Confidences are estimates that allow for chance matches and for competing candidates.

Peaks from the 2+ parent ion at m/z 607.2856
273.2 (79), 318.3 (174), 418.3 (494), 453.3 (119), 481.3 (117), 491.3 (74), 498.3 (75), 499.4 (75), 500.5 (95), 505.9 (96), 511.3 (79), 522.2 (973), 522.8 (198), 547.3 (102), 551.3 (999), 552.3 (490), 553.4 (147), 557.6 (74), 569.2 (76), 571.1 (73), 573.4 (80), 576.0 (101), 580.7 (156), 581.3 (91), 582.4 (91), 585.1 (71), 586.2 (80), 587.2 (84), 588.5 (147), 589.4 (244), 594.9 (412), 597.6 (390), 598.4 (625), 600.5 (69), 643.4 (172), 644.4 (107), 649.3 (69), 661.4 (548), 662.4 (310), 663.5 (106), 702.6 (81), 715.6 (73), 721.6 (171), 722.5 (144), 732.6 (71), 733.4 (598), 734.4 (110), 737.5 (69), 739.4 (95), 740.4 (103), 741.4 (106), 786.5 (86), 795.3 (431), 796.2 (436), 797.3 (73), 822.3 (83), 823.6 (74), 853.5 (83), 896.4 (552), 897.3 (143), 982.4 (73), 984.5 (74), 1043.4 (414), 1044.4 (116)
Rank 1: VAFYEGEWGR (firm, 99%)
Modified residues: none | Chemical formula: C57H76N14O16 | Theoretical neutral mass: 1212.5564 Da | Error: +0.2 ppm | Explained intensity: 42% | Cleavages seen: 6 of 9
Assignments:
273.2 79 ?
318.3 174 b3
418.3 494 y3
453.3 119 a4
481.3 117 b4
491.3 74 ?
498.3 75 ?
499.4 75 ?
500.5 95 ?
505.9 96 ?
511.3 79 ?
522.2 973 y8^2
522.8 198 ?
547.3 102 y4
551.3 999 ?
552.3 490 ?
553.4 147 ?
557.6 74 ?
569.2 76 ?
571.1 73 ?
573.4 80 ?
576.0 101 ?
580.7 156 ?
581.3 91 ?
582.4 91 ?
585.1 71 ?
586.2 80 y5-H2O
587.2 84 y5-NH3
588.5 147 ?
589.4 244 ?
594.9 412 ?
597.6 390 ?
598.4 625 p-H2O^2
600.5 69 ?
643.4 172 ?
644.4 107 ?
649.3 69 b6-H2O
661.4 548 ?
662.4 310 ?
663.5 106 ?
702.6 81 ?
715.6 73 ?
721.6 171 ?
722.5 144 ?
732.6 71 ?
733.4 598 y6
734.4 110 y6 iso1
737.5 69 ?
739.4 95 ?
740.4 103 ?
741.4 106 ?
786.5 86 ?
795.3 431 ?
796.2 436 b7
797.3 73 b7 iso1
822.3 83 ?
823.6 74 ?
853.5 83 ?
896.4 552 y7
897.3 143 y7 iso1
982.4 73 b8
984.5 74 ?
1043.4 414 y8
1044.4 116 y8 iso1

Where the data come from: The specimen is from Magallana gigas. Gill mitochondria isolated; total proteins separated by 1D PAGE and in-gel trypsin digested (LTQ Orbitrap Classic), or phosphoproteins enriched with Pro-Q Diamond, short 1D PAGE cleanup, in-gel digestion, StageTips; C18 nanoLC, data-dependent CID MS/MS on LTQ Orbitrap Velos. The proteins were cleaved with trypsin. The fragmentation method was CID. MS2 resolution: low (0.5 m/z tolerance).